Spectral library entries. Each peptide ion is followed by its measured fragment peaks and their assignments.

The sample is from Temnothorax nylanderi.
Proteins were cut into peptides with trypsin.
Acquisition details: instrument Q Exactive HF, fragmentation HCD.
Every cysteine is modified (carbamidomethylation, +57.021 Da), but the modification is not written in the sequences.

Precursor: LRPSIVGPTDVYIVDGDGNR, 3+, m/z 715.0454
m/z 160.044, intensità 15
m/z 171.114, intensità 9
m/z 175.119, intensità 24 "y1"
m/z 176.022, intensità 10
m/z 178.053, intensità 89
m/z 185.094, intensità 10 "int PS"
m/z 201.124, intensità 9 "int SI"
m/z 210.025, intensità 48
m/z 212.021, intensità 12
m/z 215.140, intensità 12
m/z 228.266, intensità 100
m/z 237.087, intensità 18
m/z 243.114, intensità 9
m/z 248.855, intensità 8
m/z 249.158, intensità 11
m/z 253.167, intensità 15 "b2-NH3"
m/z 270.194, intensità 10 "b2"
m/z 288.135, intensità 26
m/z 305.162, intensità 18
m/z 308.123, intensità 19 "y6-H2O++"
m/z 316.130, intensità 53
m/z 346.186, intensità 37 "y3"
m/z 371.158, intensità 24 "int GPTD"
m/z 374.406, intensità 9
m/z 397.249, intensità 8 "int PSIV"
m/z 415.198, intensità 42
m/z 470.228, intensità 10
m/z 518.237, intensità 59 "y5"
m/z 518.794, intensità 24 "b10++"
m/z 567.365, intensità 13 "b5"
m/z 633.259, intensità 60 "y6"
m/z 665.304, intensità 9
m/z 666.432, intensità 39 "b6"
m/z 706.337, intensità 40
m/z 723.454, intensità 25 "b7"
m/z 732.325, intensità 81 "y7"
m/z 740.359, intensità 9
m/z 752.338, intensità 40
m/z 845.420, intensità 51 "y8"
m/z 899.407, intensità 75
m/z 900.395, intensità 14
m/z 935.522, intensità 12
m/z 936.500, intensità 12
m/z 981.451, intensità 11
m/z 998.480, intensità 68
m/z 1008.479, intensità 47 "y9"
m/z 1036.578, intensità 76 "b10"
m/z 1097.542, intensità 34
m/z 1135.651, intensità 28 "b11"
m/z 1270.714, intensità 11 "a12"
m/z 1298.711, intensità 31 "b12"
m/z 1299.742, intensità 17
Match probability: 99%

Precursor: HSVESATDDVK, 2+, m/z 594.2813
m/z 129.103, intensità 5 "y1-H2O"
m/z 130.087, intensità 6 "y1-NH3"
m/z 134.027, intensità 2
m/z 136.076, intensità 2
m/z 147.113, intensità 11 "y1"
m/z 155.002, intensità 2
m/z 160.043, intensità 4
m/z 176.021, intensità 2
m/z 178.053, intensità 100
m/z 187.109, intensità 2
m/z 203.069, intensità 1
m/z 210.026, intensità 6
m/z 221.085, intensità 4
m/z 225.099, intensità 12 "b2"
m/z 228.248, intensità 6
m/z 228.280, intensità 9
m/z 240.096, intensità 2
m/z 246.181, intensità 9 "y2"
m/z 249.956, intensità 2
m/z 261.198, intensità 2
m/z 276.146, intensità 2
m/z 281.051, intensità 1
m/z 285.011, intensità 4
m/z 299.064, intensità 3
m/z 300.062, intensità 4
m/z 306.156, intensità 2 "b3-H2O"
m/z 332.109, intensità 2 "int TDD"
m/z 350.019, intensità 3
m/z 355.070, intensità 12
m/z 356.070, intensità 13
m/z 357.066, intensità 4
m/z 453.211, intensità 2 "b4"
m/z 540.241, intensità 2 "b5"
m/z 585.278, intensità 6 "precursor-H2O++"
m/z 611.284, intensità 2 "b6"
m/z 735.349, intensità 4 "y7"
m/z 864.399, intensità 3 "y8"
m/z 924.374, intensità 3 "b9-H2O"
m/z 942.385, intensità 7 "b9"
m/z 963.461, intensità 4 "y9"
m/z 1050.503, intensità 7 "y10"
Match probability: 99%

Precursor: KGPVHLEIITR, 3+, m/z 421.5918
m/z 134.028, intensità 22
m/z 136.076, intensità 23
m/z 144.049, intensità 25
m/z 155.082, intensità 21 "int GP"
m/z 160.043, intensità 22
m/z 175.120, intensità 41 "y1"
m/z 178.054, intensità 79
m/z 206.965, intensità 22
m/z 210.027, intensità 41
m/z 228.252, intensità 41
m/z 228.281, intensità 35
m/z 260.157, intensità 23 "b5++"
m/z 301.904, intensità 18
m/z 316.534, intensità 49
m/z 382.242, intensità 18 "b4"
m/z 389.252, intensità 35 "y3"
m/z 391.208, intensità 24 "int GPVH"
m/z 441.265, intensità 75 "y7++"
m/z 502.342, intensità 26 "y4"
m/z 519.300, intensità 33 "b5"
m/z 631.375, intensità 100 "y5"
m/z 744.461, intensità 64 "y6"
m/z 881.525, intensità 38 "y7"
Match probability: 99%